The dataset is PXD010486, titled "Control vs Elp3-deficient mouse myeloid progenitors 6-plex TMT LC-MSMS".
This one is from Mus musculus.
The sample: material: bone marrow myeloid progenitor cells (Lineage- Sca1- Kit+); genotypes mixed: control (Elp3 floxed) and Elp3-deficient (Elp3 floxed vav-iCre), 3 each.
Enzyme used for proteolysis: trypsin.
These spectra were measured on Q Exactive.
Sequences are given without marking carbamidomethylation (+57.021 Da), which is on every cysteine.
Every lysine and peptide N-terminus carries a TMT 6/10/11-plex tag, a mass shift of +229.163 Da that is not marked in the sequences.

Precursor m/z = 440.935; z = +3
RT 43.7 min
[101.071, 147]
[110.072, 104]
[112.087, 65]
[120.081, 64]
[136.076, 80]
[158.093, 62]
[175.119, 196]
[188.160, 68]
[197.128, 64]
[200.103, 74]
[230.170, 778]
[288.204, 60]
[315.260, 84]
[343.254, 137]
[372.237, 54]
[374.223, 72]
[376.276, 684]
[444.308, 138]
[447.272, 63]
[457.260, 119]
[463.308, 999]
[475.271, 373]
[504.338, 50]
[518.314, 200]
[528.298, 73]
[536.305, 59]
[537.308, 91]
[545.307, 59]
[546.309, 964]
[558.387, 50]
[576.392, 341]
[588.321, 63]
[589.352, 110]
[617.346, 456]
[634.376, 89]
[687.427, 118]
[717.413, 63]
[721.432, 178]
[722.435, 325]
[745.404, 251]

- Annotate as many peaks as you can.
  101.071 → imm(Q)
200.103 → internal-AQ
230.170 → tag ion
374.223 → b2
376.276 → y1
447.272 → a3
457.260 → b3-H2O
463.308 → y2
475.271 → b3
518.314 → a4
528.298 → b4-H2O
546.309 → b4
558.387 → y3-H2O
576.392 → y3
589.352 → a5
617.346 → b5
687.427 → y4-NH3
717.413 → a6
745.404 → b6

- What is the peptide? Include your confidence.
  {"GSTAAQLSK": "very high"}

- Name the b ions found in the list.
  b2, b3, b4, b5 and b6.

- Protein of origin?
  Leukocyte elastase inhibitor A (Serpinb1a, Q9D154), residues 48 to 56 (not unique: other genes encoding it, 2).

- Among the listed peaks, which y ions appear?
  y1, y2 and y3.

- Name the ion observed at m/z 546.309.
  m/z 546.309 is labelled b4, which refers to the first 4 residues (GSTA), charge 1+.